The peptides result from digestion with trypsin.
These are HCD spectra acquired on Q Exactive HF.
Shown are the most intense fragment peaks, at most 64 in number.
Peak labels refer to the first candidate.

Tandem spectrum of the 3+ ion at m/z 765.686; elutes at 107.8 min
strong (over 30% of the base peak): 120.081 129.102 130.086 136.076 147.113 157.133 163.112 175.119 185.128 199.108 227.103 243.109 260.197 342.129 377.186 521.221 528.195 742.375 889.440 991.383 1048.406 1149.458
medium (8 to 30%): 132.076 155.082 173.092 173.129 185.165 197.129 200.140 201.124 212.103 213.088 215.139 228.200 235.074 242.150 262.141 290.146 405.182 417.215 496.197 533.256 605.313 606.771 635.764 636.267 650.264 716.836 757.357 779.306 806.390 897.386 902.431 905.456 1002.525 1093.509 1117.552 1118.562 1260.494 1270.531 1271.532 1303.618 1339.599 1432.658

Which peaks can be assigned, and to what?
147.113 -> y(1) +K, 262.141 -> y(2) +D, 521.221 -> y(5) +GSD, 650.264 -> y(6) +E, 779.306 -> y(7) +E, 991.383 -> y(9) +PD, 496.197 -> y(9)++, 1048.406 -> y(10) +G, 1149.458 -> y(11) +T, 185.128 -> b(2) +LA, 417.215 -> b(4) +MT, 806.390 -> b(7) +FNQ, 905.456 -> b(8) +V, 129.102 -> y(1)-H2O, 130.086 -> y(1)-NH3, 1260.494 -> y(12)-NH3, 157.133 -> a(2), 342.129 -> int PDE, 528.195 -> int PDEEG, 120.081 -> Imm-F

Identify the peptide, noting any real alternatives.
LAMTFNQVIQTGPDEEGSDDK
P(correct): 0.99

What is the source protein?
Importin-7 (IPO7, O95373), residues 584 to 604.

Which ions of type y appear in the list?
y1, y2, y5, y6, y7, y9, y10 and y11.